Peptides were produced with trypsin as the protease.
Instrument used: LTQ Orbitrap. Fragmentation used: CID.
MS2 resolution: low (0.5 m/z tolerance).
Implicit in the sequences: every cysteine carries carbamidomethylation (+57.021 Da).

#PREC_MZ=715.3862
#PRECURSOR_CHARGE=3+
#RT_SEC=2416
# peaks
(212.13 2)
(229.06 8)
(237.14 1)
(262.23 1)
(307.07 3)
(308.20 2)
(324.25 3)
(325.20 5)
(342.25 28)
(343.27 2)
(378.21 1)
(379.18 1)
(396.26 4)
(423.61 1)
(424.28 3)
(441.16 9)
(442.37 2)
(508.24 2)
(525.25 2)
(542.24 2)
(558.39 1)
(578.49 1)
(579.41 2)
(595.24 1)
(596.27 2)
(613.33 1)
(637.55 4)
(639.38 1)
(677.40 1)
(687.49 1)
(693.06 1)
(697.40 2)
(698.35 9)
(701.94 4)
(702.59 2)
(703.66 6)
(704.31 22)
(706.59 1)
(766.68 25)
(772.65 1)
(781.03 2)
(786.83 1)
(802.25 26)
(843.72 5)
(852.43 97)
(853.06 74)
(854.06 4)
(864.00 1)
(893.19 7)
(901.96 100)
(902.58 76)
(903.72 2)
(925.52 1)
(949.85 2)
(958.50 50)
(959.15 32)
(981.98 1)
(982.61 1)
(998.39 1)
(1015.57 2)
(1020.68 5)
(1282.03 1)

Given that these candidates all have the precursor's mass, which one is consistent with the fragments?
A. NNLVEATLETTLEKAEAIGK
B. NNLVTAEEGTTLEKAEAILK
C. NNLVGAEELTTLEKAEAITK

Answer: B

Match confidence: almost certain, 99%
Ion assignments: b2-NH3 (212.13), b2 (229.06), b3-H2O (324.25), b3-NH3 (325.20), b3 (342.25), b4-NH3 (424.28), b4 (441.16), b5-NH3 (525.25), b5 (542.24), b6-NH3 (596.27), y12++ (637.55), y13++ (701.94), y14++ (766.68), y15++ (802.25), y16++ (852.43), y17-H2O++ (893.19), y17++ (901.96), y18++ (958.50)